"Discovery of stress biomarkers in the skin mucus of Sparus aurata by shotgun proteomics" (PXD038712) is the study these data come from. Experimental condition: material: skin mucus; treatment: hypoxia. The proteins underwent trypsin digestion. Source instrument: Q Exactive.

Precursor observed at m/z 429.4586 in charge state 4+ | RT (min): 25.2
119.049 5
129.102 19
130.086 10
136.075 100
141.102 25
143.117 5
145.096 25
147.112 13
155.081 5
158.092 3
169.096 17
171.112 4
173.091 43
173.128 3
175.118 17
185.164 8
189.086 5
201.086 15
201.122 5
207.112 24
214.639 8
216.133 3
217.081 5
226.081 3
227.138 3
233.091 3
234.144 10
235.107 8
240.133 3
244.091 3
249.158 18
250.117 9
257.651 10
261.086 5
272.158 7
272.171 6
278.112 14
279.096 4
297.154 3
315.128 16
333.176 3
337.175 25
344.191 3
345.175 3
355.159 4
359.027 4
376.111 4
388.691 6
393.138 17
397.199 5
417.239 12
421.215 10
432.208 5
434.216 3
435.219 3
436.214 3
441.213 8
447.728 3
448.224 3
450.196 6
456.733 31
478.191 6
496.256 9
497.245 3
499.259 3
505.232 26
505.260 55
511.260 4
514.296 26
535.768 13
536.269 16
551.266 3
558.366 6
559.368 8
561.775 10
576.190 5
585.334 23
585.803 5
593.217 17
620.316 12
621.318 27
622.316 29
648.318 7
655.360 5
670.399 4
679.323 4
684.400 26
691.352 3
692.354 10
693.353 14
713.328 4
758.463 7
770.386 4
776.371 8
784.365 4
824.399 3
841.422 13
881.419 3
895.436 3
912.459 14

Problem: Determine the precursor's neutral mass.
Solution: Take the m/z, subtract 1.00728, multiply what remains by 4, and you get 1713.805 Da.

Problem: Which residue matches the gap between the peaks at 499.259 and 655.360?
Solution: The gap comes to 156.101. The residue that fits is arginine (R), residue mass 156.101.

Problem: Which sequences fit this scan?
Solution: AENYDIPAADRHQSK
Certainty: 99%
Other contenders: none

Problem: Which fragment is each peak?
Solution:
mz,ion
129.102,y1-H2O
130.086,y1-NH3
136.075,Y immonium
147.112,y1
173.091,a2
201.086,b2
216.133,y2-H2O
234.144,y2
240.133,int(PAA)
315.128,b3
337.175,y9^3
344.191,y3-H2O
345.175,y3-NH3
355.159,int(PAAD)
393.138,int(NYD)
421.215,y7^2
447.728,y8-H2O^2
448.224,y8-NH3^2
450.196,a4
456.733,y8^2
478.191,b4
496.256,y9-H2O^2
499.259,y4
505.260,y9^2
511.260,int(PAADR)
576.190,b5-NH3
593.217,b5
648.318,int(PAADRH)
655.360,y5
770.386,y6
824.399,y7-NH3
841.422,y7
895.436,y8-NH3
912.459,y8

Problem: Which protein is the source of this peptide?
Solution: E1 ubiquitin-activating enzyme (uba7, A0A671XK77), residues 831 to 845.

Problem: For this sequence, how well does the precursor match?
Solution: The computed m/z is 429.4590; the error is therefore -1.0 ppm.